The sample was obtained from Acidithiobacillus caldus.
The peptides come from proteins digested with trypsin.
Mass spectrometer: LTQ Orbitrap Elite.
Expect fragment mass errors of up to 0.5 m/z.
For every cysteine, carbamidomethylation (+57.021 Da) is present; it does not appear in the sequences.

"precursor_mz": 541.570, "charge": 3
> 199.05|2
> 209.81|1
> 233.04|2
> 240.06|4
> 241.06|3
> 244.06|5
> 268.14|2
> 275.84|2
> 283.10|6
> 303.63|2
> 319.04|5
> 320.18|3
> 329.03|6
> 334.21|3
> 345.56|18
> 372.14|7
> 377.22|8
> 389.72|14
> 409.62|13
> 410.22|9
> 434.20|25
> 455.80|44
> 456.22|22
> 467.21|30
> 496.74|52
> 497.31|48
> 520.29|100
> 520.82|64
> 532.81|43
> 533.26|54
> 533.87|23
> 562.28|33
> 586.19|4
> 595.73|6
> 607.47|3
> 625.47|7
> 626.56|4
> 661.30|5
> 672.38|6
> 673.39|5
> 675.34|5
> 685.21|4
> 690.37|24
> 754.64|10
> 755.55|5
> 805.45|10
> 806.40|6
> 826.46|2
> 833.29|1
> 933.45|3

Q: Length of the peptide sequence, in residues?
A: Peptide length = 14 residues.

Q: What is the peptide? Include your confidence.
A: {"MTEAEQQDQQGTEK": 0.99}

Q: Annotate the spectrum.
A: 233.04 (b2) | 334.21 (a3) | 345.56 (y6 2+ or b6 2+) | 377.22 (y3) | 409.62 (b7 2+) | 434.20 (y4) | 467.21 (y8 2+ or b8 2+) | 562.28 (y5 or b5) | 690.37 (y6) | 805.45 (y7) | 806.40 (y7 isotope)

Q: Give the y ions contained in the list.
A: y3, y4, y6 and y7.

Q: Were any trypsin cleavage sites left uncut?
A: No missed sites.